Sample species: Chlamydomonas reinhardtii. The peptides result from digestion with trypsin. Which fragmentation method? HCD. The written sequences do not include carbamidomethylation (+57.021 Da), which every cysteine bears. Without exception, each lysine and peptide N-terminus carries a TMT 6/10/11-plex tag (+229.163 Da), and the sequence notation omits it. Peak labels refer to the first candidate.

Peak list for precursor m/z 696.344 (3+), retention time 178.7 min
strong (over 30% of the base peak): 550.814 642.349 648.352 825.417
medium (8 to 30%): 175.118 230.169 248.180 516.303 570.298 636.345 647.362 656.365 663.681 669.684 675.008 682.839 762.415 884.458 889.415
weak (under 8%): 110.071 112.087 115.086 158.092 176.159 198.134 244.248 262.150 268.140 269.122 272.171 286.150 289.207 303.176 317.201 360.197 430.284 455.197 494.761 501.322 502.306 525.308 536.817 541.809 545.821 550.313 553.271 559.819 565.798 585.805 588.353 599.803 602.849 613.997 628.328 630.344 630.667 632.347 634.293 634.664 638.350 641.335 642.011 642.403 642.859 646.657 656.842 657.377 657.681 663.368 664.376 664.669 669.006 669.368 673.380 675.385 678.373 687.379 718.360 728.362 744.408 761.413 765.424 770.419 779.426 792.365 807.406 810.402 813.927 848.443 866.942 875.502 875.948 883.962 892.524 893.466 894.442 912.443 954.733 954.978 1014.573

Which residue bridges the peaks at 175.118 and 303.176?
The gap comes to 128.058. The residue that fits is glutamine (Q), residue mass 128.059.

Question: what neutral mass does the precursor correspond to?
2086.010 Da. Working: subtract the proton mass 1.00728 from the m/z, then multiply by 3.

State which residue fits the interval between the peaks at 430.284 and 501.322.
For a gap of 71.038, the match is alanine (A), with residue mass 71.037.

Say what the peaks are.
- y1 +R, 175.118
- y2 +Q, 303.176
- y4^2 +SM(ox), 269.122
- y5 +P, 634.293
- y7 +SA, 792.365
- y8 +P, 889.415
- b1 +S, 317.201
- b2 +L, 430.284
- b3 +A, 501.322
- b4 +S, 588.353
- b5 +S, 675.385
- b6 +S, 762.415
- b7 +I, 875.502
- b8^2 +R, 516.303
- b9^2 +S(ph), 599.803
- y1-NH3, 158.092
- y2-NH3, 286.150
- y5-CH4SO, 570.298
- y6-CH4SO, 641.335
- y7-CH4SO, 728.362
- y8-CH4SO, 825.417
- b5-H2O, 657.377
- b6-H2O, 744.408
- b8-NH3, 1014.573
- b9-H3PO4^2, 550.814
- b11-H3PO4^2, 642.859
- b11-H2O^2, 682.839
- b12-H3PO4^2, 678.373
- b12-H2O^2, 718.360
- b14-H3PO4^2, 770.419
- b14-H2O^2, 810.402
- a1, 289.207
- prec-H3PO4^3, 663.681
- prec-CH4SO^3, 675.008
- immonium R-NH3, 112.087
- tag ion, 230.169

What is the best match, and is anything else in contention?
* SLASSSIRS(ph)PSAPSM(ox)QR, probability 99%

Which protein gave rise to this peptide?
MYND-type domain-containing protein (CHLRE_02g087000v5, A0A2K3E0Z5), residues 1548 to 1564.